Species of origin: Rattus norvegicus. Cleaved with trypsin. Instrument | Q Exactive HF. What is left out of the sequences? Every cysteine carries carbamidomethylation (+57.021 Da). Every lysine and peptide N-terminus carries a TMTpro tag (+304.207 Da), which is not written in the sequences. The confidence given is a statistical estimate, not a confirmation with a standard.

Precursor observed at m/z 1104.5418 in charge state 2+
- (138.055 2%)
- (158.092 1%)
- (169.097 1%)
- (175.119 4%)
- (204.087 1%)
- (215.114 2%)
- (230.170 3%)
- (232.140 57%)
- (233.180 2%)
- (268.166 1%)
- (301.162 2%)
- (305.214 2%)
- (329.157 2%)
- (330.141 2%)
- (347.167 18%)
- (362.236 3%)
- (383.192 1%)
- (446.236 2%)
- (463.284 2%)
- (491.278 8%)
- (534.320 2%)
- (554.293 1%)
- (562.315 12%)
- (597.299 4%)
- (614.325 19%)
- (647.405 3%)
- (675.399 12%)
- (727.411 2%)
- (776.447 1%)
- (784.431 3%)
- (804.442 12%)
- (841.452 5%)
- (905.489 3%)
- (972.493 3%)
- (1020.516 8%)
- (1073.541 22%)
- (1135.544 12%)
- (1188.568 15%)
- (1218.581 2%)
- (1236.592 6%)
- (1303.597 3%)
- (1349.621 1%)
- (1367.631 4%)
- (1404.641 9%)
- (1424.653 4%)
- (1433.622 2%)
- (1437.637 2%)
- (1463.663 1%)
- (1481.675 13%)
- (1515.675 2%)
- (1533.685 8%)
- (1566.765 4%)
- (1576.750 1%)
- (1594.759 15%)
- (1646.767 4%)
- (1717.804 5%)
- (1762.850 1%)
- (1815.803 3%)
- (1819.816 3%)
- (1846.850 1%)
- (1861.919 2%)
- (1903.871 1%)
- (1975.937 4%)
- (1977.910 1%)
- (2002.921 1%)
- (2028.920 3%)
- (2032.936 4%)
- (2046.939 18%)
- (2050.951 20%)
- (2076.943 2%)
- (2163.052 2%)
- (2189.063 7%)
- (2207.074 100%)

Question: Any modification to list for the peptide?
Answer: Yes, it is modified: deamidation on N17.

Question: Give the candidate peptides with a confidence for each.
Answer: GEAIETDDTMGGIPAVN(deam)GR - confident, 99%

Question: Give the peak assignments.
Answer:
175.119  y1
232.140  y2
347.167  y3
446.236  y4
614.325  y6
727.411  y7
784.431  y8
841.452  y9
972.493  y10
1073.541  y11
1188.568  y12
1303.597  y13
1404.641  y14
1533.685  y15
1646.767  y16
1717.804  y17
1846.850  y18
362.236  b1
491.278  b2
562.315  b3
675.399  b4
804.442  b5
905.489  b6
1020.516  b7
1135.544  b8
1236.592  b9
1367.631  b10
1424.653  b11
1481.675  b12
1594.759  b13
1762.850  b15
1861.919  b16
158.092  y1-NH3
215.114  y2-NH3
329.157  y3-H2O
330.141  y3-NH3
597.299  y6-NH3
1515.675  y15-H2O
1218.581  b9-H2O
1349.621  b10-H2O
1463.663  b12-H2O
1576.750  b13-H2O
463.284  a2
534.320  a3
647.405  a4
776.447  a5
1566.765  a13
169.097  internal-PA
268.166  internal-GIP
383.192  internal-PAVN(deam)
305.214  intact tag

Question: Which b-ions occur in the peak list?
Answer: b1, b2, b3, b4, b5, b6, b7, b8, b9, b10, b11, b12, b13, b15 and b16.

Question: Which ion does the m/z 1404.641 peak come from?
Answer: That peak, m/z 1404.641, is y14: the last 14 residues (TDDTMGGIPAVNGR), charge 1+.